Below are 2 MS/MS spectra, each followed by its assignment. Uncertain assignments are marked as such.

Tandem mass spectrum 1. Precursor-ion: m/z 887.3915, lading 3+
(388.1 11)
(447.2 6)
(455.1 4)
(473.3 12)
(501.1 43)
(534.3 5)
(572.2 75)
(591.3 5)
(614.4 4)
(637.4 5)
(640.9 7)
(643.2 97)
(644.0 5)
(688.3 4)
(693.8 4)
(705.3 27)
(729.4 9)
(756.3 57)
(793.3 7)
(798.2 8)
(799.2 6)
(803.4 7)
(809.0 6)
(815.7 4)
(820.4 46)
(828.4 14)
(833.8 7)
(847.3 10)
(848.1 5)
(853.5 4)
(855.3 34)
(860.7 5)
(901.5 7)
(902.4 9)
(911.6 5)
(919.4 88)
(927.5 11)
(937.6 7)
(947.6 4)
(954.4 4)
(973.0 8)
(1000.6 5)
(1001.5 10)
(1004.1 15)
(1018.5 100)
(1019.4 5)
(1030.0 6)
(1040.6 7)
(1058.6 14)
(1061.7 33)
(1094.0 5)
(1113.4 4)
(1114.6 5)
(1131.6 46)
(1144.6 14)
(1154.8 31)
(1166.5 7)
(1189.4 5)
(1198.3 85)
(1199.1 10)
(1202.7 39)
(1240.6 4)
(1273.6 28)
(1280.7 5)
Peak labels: 1198.3 y20++, 820.4 b7-H2O, 1061.7 y18++, 1154.8 y19++, 1273.6 b11-H2O, 1004.1 y17++, 847.3 y14++, 902.4 y15-H2O++, 911.6 y15++
Interpretation: TYSWDNAQVLLVGNKC[+57.0215]DM[+15.9949]EDER at M+1, 25%; else TYSWDNAQVLLVGN[+0.9840]KC[+57.0215]DM[+15.9949]EDER, 20%

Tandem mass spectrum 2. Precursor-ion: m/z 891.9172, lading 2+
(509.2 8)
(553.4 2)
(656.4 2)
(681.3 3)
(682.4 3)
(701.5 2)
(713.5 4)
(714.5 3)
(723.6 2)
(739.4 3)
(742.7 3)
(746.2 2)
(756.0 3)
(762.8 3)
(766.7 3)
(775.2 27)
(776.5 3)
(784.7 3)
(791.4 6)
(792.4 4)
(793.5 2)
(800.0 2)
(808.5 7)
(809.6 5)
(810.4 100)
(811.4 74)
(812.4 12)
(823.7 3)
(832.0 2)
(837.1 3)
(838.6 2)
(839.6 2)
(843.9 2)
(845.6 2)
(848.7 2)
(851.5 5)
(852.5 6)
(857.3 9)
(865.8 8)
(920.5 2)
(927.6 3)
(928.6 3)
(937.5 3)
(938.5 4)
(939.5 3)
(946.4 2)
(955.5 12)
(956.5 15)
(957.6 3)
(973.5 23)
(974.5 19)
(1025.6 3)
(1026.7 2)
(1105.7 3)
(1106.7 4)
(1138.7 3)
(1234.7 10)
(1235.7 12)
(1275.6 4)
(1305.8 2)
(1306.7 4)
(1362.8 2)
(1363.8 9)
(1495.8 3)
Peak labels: 810.4 y8, 775.2 y15++, 973.5 b9, 956.5 b9-NH3, 955.5 b9-H2O, 1234.7 y12, 509.2 y5, 938.5 y9, 713.5 y7, 1106.7 y11-NH3, 939.5 y9 isotope, 957.6 b9-NH3 isotope, 656.4 y6, 1362.8 y14, 1305.8 y13, 920.5 y9-H2O
Interpretation: FSWGAE[-18.0106]GQKPGFGYGGR, 75%

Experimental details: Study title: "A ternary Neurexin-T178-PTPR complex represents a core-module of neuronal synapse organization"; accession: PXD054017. The study's record names Mus musculus and Rattus norvegicus. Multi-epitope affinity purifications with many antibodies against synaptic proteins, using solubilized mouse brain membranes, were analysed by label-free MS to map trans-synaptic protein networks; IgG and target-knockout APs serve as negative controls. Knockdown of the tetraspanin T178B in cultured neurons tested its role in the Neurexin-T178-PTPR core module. Conditions of this sample: material: brain membrane fraction; treatment: affinity purification with anti-CAC1A; method: Orbitrap Elite, CID top10. The protease used was trypsin. Fragmentation was carried out by CID. Fragment m/z values are accurate only to about 0.5.